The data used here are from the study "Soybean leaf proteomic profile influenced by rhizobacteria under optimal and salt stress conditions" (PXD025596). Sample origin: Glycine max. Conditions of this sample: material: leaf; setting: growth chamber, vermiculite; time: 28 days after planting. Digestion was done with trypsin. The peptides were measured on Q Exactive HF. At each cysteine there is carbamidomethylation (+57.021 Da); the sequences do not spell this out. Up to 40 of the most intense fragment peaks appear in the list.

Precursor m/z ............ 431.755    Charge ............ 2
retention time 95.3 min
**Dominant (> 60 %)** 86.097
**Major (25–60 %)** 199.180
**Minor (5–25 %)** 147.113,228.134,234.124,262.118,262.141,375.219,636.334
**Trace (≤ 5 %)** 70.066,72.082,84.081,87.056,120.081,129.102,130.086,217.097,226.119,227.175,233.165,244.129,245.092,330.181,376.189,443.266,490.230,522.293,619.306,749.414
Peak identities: 147.113 y1 | 262.141 y2 | 375.219 y3 | 522.293 y4 | 636.334 y5 | 749.414 y6 | 227.175 b2 | 129.102 y1-H2O | 130.086 y1-NH3 | 244.129 y2-H2O | 619.306 y5-NH3 | 199.180 a2 | 228.134 int(LN) | 234.124 int(NF-CO) | 262.118 int(NF) | 376.189 int(FLD) | 490.230 int(NFLD) | 84.081 K-NH3 immonium | 86.097 L/I immonium | 87.056 N immonium | 120.081 F immonium
Suggested sequence: LLNFLDK, 0.99
Modified residues: none
Chemical formula: C41H67N9O11
Calculated mass: 861.4960 Da
Precursor neutral mass: 861.495 Da